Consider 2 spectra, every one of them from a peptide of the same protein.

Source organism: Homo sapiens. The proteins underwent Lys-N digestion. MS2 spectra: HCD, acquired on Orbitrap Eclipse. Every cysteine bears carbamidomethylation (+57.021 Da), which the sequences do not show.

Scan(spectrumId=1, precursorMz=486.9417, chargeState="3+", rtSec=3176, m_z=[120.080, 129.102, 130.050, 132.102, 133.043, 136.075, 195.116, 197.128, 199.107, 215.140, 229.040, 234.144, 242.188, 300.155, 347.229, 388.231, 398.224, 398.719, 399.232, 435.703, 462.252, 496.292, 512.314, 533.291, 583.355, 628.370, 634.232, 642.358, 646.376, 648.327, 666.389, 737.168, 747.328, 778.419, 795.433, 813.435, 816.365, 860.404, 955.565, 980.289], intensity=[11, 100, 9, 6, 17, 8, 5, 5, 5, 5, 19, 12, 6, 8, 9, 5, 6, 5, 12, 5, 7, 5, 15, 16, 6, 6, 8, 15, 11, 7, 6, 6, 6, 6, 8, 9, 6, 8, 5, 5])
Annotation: 234.14 y2 +KS, 347.23 y3 +I, 462.25 y4 +D, 533.29 y5 +A, 646.38 y6 +I, 399.23 b4, 512.31 b5 +L, 583.36 b6 +A, 813.44 b8 +TE, 628.37 y6-H2O, 666.39 b7-H2O, 795.43 b8-H2O, 398.22 b8-H2O 2+, 398.72 b8-NH3 2+, 300.16 IAD internal
Putative peptide: KAAQLATEIADIKS (99%)

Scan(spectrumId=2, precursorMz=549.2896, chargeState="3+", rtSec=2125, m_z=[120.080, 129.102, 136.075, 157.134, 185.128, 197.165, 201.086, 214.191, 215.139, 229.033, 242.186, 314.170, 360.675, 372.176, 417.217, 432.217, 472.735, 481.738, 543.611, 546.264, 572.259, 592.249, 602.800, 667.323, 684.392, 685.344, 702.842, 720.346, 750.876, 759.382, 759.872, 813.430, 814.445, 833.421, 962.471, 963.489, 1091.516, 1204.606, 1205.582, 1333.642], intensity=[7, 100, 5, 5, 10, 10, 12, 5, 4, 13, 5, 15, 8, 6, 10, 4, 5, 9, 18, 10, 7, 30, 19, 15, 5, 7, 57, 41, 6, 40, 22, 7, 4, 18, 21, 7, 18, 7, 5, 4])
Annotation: 432.22 y3 +RQE, 592.25 y4 +C, 720.35 y5 +K, 360.68 y5 2+, 833.42 y6 +I, 417.22 y6 2+, 962.47 y7 +E, 481.74 y7 2+, 1091.52 y8 +E, 546.26 y8 2+, 1204.61 y9 +I, 602.80 y9 2+, 1333.64 y10 +E, 667.32 y10 2+, 702.84 y11 2+ +A, 759.38 y12 2+ +L, 242.19 b2 +KL, 684.39 b6, 813.43 b7 +E, 472.74 y7-H2O 2+, 750.88 y12-NH3 2+, 214.19 a2, 543.61 precursor-NH3 3+, 157.13 LA-CO internal, 185.13 LA internal, 201.09 AE internal, 314.17 LAE internal, 372.18 EIE internal
Putative peptide: KLAEIEEIKCRQE (99%)

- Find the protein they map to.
  Early endosome antigen 1 (EEA1, Q15075).

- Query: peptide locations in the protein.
  KAAQLATEIADIKS (164-177), KLAEIEEIKCRQE (1125-1137).

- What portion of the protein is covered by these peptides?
  Covered residues: 27/1411 (2%).